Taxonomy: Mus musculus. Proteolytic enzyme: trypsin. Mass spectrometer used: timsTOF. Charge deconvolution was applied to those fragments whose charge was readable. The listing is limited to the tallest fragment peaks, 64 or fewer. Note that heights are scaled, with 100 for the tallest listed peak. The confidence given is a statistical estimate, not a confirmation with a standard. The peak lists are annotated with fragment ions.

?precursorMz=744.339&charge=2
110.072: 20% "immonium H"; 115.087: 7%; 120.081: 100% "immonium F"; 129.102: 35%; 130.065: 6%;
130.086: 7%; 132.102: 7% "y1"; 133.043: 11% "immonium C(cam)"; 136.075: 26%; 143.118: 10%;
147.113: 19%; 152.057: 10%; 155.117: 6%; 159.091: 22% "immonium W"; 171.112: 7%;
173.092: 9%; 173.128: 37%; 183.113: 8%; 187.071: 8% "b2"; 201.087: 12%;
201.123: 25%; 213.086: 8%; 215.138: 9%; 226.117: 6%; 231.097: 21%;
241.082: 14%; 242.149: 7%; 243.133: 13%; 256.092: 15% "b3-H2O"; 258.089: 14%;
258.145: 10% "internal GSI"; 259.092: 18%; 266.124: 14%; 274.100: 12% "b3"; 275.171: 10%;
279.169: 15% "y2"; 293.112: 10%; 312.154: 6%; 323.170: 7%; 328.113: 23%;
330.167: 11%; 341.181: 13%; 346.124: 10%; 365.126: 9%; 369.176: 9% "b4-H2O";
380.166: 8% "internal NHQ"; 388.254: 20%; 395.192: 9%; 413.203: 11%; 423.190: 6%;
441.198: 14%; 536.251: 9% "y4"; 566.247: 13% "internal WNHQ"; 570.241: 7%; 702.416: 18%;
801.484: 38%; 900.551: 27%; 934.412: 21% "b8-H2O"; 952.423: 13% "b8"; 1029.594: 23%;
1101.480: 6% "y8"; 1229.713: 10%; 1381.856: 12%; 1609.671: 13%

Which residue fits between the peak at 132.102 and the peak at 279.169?
The gap comes to 147.067. The residue that fits is phenylalanine (F), residue mass 147.068.

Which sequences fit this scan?
  EGSIWNHQPC[Carbamidomethyl]FL [near certain, 99%]

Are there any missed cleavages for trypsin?
No site was missed.

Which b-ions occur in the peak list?
b2, b3 and b8.

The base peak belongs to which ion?
At m/z 120.081 the ion is immonium F, which denotes the immonium ion of phenylalanine.